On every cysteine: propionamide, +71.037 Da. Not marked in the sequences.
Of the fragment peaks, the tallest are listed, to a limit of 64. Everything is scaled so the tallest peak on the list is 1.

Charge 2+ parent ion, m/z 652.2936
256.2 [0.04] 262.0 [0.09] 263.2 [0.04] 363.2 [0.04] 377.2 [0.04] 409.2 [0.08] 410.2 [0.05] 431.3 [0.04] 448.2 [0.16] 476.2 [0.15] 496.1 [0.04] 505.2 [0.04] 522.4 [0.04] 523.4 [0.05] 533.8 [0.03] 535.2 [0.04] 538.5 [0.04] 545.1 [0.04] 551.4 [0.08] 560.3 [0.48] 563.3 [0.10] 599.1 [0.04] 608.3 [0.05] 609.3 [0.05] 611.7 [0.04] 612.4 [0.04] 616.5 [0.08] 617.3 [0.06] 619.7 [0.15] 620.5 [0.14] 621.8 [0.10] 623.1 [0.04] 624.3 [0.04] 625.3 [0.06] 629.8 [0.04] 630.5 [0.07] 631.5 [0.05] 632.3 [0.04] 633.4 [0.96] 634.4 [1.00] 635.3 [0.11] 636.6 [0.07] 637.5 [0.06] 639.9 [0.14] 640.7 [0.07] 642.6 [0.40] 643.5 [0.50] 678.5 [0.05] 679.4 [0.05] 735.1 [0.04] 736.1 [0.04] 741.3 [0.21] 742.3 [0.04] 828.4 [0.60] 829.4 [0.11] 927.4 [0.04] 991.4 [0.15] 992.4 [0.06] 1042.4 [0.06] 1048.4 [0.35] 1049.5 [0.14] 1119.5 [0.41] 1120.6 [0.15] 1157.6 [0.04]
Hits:
  ALAGYSSNYDDK (0.99)
Elemental formula: C56H82N14O22 | Monoisotopic mass: 1302.5728 Da | Intensity explained: 46% | Backbone bonds with an ion: 8 of 11 | Taxon: Clostridioides difficile | Stretches of unproven order: A1-L2, S7-Y9
Peak annotations: 828.4 [y7], 643.5 [precursor-H2O++], 560.3 [y10++], 1119.5 [y10], 1048.4 [y9], 741.3 [y6], 448.2 [a5], 991.4 [y8], 476.2 [b5], 1120.6 [y10 13C], 1049.5 [y9 13C], 829.4 [y7 13C], 563.3 [b6], 262.0 [y2], 551.4 [y10-H2O++], 992.4 [y8 13C], 1042.4 [b10], 256.2 [b3], 377.2 [y3], 742.3 [y6 13C], 927.4 [b9], 1157.6 [b11]

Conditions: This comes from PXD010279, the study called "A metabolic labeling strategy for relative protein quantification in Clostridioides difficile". Sample species: Clostridioides difficile 630. Conditions of this sample: strain: 630Δerm; material: cells; extract: cytosolic protein fraction; medium: brain heart infusion (BHI) complex medium; time: late exponential phase; internal standard: 15N-labelled cells grown on 15N-CDCM. Protein cleavage by trypsin. Precursors were fragmented using CID; instrument: LTQ Orbitrap Velos. Fragment tolerance: 0.5 m/z.